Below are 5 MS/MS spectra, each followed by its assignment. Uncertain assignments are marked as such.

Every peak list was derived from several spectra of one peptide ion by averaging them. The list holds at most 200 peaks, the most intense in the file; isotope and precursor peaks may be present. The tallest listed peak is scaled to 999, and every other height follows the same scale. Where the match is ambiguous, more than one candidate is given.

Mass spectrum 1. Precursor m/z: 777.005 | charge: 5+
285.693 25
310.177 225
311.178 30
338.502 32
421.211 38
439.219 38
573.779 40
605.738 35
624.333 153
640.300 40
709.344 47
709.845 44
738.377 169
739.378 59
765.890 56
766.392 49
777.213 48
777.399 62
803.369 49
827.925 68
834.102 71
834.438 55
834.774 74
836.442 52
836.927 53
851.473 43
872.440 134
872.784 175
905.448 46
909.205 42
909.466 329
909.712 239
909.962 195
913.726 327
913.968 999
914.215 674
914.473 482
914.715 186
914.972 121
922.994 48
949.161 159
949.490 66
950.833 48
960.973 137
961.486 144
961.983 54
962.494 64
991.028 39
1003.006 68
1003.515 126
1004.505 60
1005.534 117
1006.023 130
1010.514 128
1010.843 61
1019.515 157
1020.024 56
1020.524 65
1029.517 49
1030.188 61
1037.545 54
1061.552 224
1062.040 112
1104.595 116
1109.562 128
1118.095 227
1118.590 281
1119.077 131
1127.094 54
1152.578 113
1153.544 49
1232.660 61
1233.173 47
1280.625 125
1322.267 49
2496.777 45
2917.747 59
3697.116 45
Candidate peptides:
1) TKPREEQYNSTYRVVSVLTVLHQDWLNGKEYK - 90%
Fragment ions:
310.177 → y(2)
311.178 → y(2) M+1
421.211 → y(3)-H2O
439.219 → y(3)
573.779 → b(9)^2
624.333 → y(5)
640.300 → int(PREEQ)
709.344 → y(11)^2
709.845 → y(11)^2 M+1
738.377 → y(6)
739.378 → y(6) M+1
765.890 → y(12)^2
766.392 → y(12)^2 M+1
803.369 → int(PREEQY)
851.473 → y(7)
913.968 → y(15)-NH3^2
914.473 → y(15)-NH3^2 M+1
914.972 → y(15)-NH3^2 M+2
960.973 → b(16)-H2O^2
961.486 → b(16)-NH3^2
961.983 → b(16)-NH3^2 M+1
962.494 → b(16)-NH3^2 M+2
1010.514 → b(17)-H2O^2
1019.515 → b(17)^2
1020.024 → b(17)^2 M+1
1020.524 → b(17)^2 M+2
1037.545 → y(8)
1152.578 → y(9)
1232.660 → b(21)^2
1233.173 → b(21)^2 M+1
1280.625 → y(10)

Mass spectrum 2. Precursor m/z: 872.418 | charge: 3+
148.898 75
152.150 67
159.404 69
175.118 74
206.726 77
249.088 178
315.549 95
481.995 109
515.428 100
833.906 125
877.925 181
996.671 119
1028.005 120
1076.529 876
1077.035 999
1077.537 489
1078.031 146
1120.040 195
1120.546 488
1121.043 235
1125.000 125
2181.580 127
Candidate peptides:
1) M[+15.9949]TQSPSTLSASVGDRVTITC[+57.0215]SASSR - 90%
Fragment ions:
175.118 → y(1)
249.088 → b(2)
833.906 → y(16)^2
1028.005 → y(20)^2
1076.529 → y(21)^2
1077.035 → y(21)^2 M+1
1077.537 → y(21)^2 M+2
1078.031 → y(21)^2 M+3
1120.040 → y(22)^2
1120.546 → y(22)^2 M+1
1121.043 → y(22)^2 M+2

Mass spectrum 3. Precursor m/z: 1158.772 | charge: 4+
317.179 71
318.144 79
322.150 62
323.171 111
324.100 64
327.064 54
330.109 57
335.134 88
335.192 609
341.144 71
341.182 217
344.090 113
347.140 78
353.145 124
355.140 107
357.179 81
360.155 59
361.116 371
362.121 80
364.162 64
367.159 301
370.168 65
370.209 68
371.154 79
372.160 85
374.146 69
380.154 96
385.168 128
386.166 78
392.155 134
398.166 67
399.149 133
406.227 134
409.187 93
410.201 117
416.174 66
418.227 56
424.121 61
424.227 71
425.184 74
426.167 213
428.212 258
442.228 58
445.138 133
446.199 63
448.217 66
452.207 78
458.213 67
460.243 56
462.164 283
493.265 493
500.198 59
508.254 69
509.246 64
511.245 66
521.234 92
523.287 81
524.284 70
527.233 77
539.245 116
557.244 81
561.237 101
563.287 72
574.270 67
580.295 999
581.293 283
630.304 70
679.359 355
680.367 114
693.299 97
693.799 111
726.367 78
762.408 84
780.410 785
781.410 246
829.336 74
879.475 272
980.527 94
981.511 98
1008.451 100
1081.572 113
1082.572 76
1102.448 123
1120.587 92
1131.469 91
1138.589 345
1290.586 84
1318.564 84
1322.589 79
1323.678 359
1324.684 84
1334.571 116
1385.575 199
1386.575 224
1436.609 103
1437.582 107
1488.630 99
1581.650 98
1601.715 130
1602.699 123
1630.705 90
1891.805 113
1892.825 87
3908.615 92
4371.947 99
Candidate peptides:
1) VTNMDPADTATYYC[+57.0215]ARDMIFN[+0.9840]FYFDVWGQGTTVTVSSASTK - 80%
Fragment ions:
317.179 → y(3)-H2O
324.100 → int(YC[+57.0215])
335.192 → y(3)
347.140 → int(TNM)
360.155 → int(DMI)
361.116 → int(NMD)
362.121 → int(NMD) M+1
372.160 → int(WGQ)
385.168 → int(PADT)
399.149 → int(DPAD)
406.227 → y(4)
426.167 → int(N[+0.9840]FY)
446.199 → b(4)
458.213 → int(FYF)
462.164 → int(TNMD)
493.265 → y(5)
561.237 → b(5)
580.295 → y(6)
581.293 → y(6) M+1
679.359 → y(7)
680.367 → y(7) M+1
762.408 → y(8)-H2O
780.410 → y(8)
781.410 → y(8) M+1
879.475 → y(9)
980.527 → y(10)
1081.572 → y(11)
1082.572 → y(11) M+1
1120.587 → y(12)-H2O
1138.589 → y(12)
1323.678 → y(14)
1324.684 → y(14) M+1

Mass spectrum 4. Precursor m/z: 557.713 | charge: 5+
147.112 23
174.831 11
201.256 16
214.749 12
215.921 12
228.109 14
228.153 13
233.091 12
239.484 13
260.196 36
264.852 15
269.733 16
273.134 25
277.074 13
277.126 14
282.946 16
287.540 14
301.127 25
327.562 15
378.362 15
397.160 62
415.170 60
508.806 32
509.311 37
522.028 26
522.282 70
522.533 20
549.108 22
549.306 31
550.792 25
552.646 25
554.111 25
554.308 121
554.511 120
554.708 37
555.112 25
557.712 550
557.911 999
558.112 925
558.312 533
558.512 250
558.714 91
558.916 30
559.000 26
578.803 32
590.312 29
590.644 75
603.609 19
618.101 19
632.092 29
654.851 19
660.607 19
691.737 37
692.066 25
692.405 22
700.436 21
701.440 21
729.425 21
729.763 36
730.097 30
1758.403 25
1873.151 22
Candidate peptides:
1) HYNPSLKDRLTISKDTSKNQVVLK - 90%
Fragment ions:
147.112 → y(1)
260.196 → y(2)
273.134 → a(2)
301.127 → b(2)
397.160 → b(3)-H2O
415.170 → b(3)
508.806 → y(9)^2
509.311 → y(9)^2 M+1
554.111 → parent-H2O^5
554.308 → parent-NH3^5
554.511 → parent-NH3^5 M+1
554.708 → parent-NH3^5 M+2
557.712 → parent^5
557.911 → parent^5 M+1
558.112 → parent^5 M+2
558.312 → parent^5 M+3
590.312 → b(15)^3
691.737 → y(18)^3
692.066 → y(18)^3 M+1
692.405 → y(18)^3 M+2
700.436 → y(6)
729.425 → y(19)^3
729.763 → y(19)^3 M+1
730.097 → y(19)^3 M+2

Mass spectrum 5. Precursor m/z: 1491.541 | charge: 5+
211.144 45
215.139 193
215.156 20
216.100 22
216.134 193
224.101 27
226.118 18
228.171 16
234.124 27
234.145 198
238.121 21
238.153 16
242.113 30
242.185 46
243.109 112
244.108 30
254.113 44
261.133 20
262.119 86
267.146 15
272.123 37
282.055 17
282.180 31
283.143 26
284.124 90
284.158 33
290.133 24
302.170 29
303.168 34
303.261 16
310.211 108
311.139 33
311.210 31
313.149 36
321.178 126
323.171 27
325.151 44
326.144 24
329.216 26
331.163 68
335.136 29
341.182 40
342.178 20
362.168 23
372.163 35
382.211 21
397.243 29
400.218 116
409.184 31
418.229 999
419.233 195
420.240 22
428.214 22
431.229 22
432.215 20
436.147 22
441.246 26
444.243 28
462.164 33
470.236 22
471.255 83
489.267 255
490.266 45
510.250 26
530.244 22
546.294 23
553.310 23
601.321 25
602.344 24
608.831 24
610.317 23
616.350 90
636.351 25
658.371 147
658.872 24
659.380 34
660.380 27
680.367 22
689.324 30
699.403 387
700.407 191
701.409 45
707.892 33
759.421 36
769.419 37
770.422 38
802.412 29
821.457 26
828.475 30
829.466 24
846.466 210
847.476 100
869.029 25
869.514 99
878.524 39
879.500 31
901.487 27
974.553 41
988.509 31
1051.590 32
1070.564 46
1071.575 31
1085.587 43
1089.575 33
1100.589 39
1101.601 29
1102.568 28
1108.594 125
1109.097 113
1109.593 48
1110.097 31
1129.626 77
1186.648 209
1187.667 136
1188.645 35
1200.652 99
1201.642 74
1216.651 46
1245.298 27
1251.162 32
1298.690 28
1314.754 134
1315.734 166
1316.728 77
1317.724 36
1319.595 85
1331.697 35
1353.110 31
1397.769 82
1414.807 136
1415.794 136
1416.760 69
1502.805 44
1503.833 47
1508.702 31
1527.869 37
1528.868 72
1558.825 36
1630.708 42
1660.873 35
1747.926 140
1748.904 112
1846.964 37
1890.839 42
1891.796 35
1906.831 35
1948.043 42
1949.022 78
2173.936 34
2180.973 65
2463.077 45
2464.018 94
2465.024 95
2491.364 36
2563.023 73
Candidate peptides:
1) LTISKDTSKNQVVLKVTNMDPADTATYYC[+57.0215]ARDMIFNFYFDVWGQGTTVTVSSASTKGPSVFPLAPSSK - 90%
Fragment ions:
211.144 → int(PL)
215.139 → b(2)
216.100 → int(TN)
216.134 → y(2)-H2O
224.101 → int(GPS-H2O)
228.171 → int(KV)
234.124 → int(FN-CO)
234.145 → y(2)
242.113 → int(GPS)
242.185 → int(LK)
243.109 → int(NQ)
244.108 → int(WG)
254.113 → int(PSS-H2O)
262.119 → int(FN)
272.123 → int(PSS)
282.180 → int(PLA)
283.143 → int(FY-CO)
284.124 → int(DPA)
284.158 → int(PSV)
302.170 → int(TIS)
303.168 → y(3)-H2O
310.211 → b(3)-H2O
311.139 → int(FY)
311.210 → int(ISK-H2O)
313.149 → int(SKD-H2O)
321.178 → y(3)
329.216 → int(ISK)
331.163 → int(SKD)
341.182 → int(GPSV)
342.178 → int(NQV)
362.168 → int(FDV)
372.163 → int(WGQ)
397.243 → b(4)-H2O
400.218 → y(4)-H2O
409.184 → int(FNF)
418.229 → y(4)
419.233 → y(4) M+1
420.240 → y(4) M+2
431.229 → int(TSKN)
432.215 → int(SKDT)
441.246 → int(NQVV)
444.243 → int(ISKD)
462.164 → int(TNMD)
471.255 → y(5)-H2O
489.267 → y(5)
490.266 → y(5) M+1
602.344 → y(6)
608.831 → b(11)^2
616.350 → y(19)^3
658.371 → b(6)
659.380 → b(6) M+1
660.380 → b(6) M+2
699.403 → y(7)
700.407 → y(7) M+1
701.409 → y(7) M+2
707.892 → b(13)^2
759.421 → b(7)
769.419 → y(24)^3
828.475 → b(15)^2
829.466 → y(8)-NH3
846.466 → b(8)
847.476 → b(8) M+1
869.029 → b(16)-H2O^2
869.514 → b(16)-NH3^2
974.553 → b(9)
1070.564 → b(10)-H2O
1071.575 → b(10)-H2O M+1
1108.594 → b(20)^2
1109.097 → b(20)^2 M+1
1109.593 → b(20)^2 M+2
1110.097 → b(20)^2 M+3
1129.626 → y(11)
1186.648 → y(12)
1187.667 → y(12) M+1
1188.645 → a(11)
1216.651 → b(11)
1298.690 → b(12)-NH3
1314.754 → y(13)
1315.734 → b(12)
1316.728 → b(12) M+1
1317.724 → b(12) M+2
1397.769 → b(13)-NH3
1414.807 → b(13)
1415.794 → y(14)
1502.805 → y(15)
1503.833 → y(15) M+1
1527.869 → b(14)
1660.873 → y(17)
1747.926 → y(18)
1748.904 → y(18) M+1
1846.964 → y(19)
1948.043 → y(20)
1949.022 → y(20) M+1
2491.364 → y(26)

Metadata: Tandem mass spectra were obtained by HCD.